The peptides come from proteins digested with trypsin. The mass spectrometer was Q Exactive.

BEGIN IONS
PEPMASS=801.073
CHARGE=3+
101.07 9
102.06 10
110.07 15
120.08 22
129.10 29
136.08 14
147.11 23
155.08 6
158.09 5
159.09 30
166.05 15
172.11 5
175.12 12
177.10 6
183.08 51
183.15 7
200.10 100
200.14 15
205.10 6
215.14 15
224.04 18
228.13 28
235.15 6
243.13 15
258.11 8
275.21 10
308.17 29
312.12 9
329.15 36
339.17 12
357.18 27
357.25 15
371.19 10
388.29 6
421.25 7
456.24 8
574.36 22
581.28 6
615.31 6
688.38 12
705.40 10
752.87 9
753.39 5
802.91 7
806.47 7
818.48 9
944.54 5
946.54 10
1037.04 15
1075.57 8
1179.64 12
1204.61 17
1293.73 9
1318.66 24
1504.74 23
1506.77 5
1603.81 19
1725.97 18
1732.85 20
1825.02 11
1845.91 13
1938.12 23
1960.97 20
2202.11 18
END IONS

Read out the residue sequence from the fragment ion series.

With a charge of 3+, the precursor at m/z 801.073 amounts to 2400.197 Da as a neutral molecule.

Series: y; read from: C-terminus; start: water plus a proton (19.018):
y1 147.11: +128.09 = K
y2 275.21: +128.10 = K
y3 388.29: +113.08 = L/I
y(n) 574.36: +186.07 = a gap that could be W, or A + D, or E + G
y(n) 705.40: +131.04 = M
y(n) 818.48: +113.08 = L/I
y(n) 946.54: +128.06 = Q
y(n) 1075.57: +129.03 = E
y(n) 1204.61: +129.04 = E
y(n) 1318.66: +114.05 = N
y(n) 1504.74: +186.08 = W
y(n) 1603.81: +99.07 = V
y(n) 1732.85: +129.04 = E
y(n) 1845.91: +113.06 = L/I
End of the y ladder to MH+: 555.29 = an unresolved gap

For the b series, read from the N-terminus and start from a proton (1.007):
b2 200.10: +199.09 = a gap that could be A + Q
b3 329.15: +129.05 = E

Given the precursor mass, the b ion at 329.15 and the y ion at 1845.91 break bonds that are 227.15 apart: a gap that could be A + R, or K + V

Together the steps give [199.09 Da]E[227.15 Da]LEVWNEEQLM[186.07 Da]LKK, with each open stretch written as its mass. Each L may be isoleucine.

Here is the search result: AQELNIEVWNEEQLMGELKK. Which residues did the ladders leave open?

199.09 = AQ (calculated 199.096)
227.15 = LN (calculated 227.127)
186.07 = GE (calculated 186.064)
Peptide mass: 2400.200 Da (calculated).

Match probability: 99%
What each peak is: 147.11 = y1, 275.21 = y2, 388.29 = y3, 574.36 = y5, 705.40 = y6, 818.48 = y7, 946.54 = y8, 1075.57 = y9, 1204.61 = y10, 1318.66 = y11, 1504.74 = y12, 752.87 = y12++, 1603.81 = y13, 1732.85 = y14, 1845.91 = y15, 1037.04 = y17++, 2202.11 = y18, 200.10 = b2, 329.15 = b3, 129.10 = y1-H2O, 688.38 = y6-NH3, 183.08 = b2-NH3, 312.12 = b3-NH3, 172.11 = a2, 200.14 = internal LN-CO, 215.14 = internal EL-CO, 228.13 = internal LN, 243.13 = internal EL, 258.11 = internal QE, 339.17 = internal ELN-H2O, 357.18 = internal ELN, 371.19 = internal QEL, 456.24 = internal NIEV, 101.07 = Q immonium, 102.06 = E immonium, 159.09 = W immonium